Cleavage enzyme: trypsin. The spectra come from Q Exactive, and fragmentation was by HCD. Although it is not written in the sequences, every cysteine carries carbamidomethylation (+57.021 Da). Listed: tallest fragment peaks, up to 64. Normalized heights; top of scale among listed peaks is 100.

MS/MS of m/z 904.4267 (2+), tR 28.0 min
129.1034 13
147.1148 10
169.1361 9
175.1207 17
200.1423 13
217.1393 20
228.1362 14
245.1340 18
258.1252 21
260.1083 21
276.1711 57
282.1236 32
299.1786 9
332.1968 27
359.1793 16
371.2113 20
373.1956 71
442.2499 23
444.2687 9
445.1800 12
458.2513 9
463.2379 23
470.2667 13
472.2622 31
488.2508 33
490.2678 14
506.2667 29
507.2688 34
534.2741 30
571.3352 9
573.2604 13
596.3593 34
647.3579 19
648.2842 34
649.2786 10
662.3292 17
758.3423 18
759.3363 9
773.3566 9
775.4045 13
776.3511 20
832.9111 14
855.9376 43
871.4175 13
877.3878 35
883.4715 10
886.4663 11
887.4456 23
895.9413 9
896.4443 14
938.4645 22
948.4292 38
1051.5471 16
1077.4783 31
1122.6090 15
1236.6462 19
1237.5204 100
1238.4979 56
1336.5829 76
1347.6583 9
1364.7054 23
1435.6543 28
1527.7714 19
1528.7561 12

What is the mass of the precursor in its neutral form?
First m/z − 1.00728, then × 2: 1806.839 Da.

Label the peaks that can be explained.
y1 (175.12), a2 (217.14), b2 (245.13), y2 (276.17), internal MQV (359.18), b3 (373.20), a4 (444.27), internal MQVV (458.25), b4 (472.26), y4 (488.25), b5 (571.34), y5 (648.28), y6-H2O (758.34), y13-H2O++ (773.36), y6 (776.35), y7 (877.39), y8 (948.43), y9 (1077.48), y10 (1237.52), y11 (1336.58), y12 (1435.65)

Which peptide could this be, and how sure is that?
IMQVVCEATQCPDTR
Conf.: 99%
Alternatives: n/a

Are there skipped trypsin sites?
Count: 0.

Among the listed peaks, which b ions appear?
b2, b3, b4 and b5.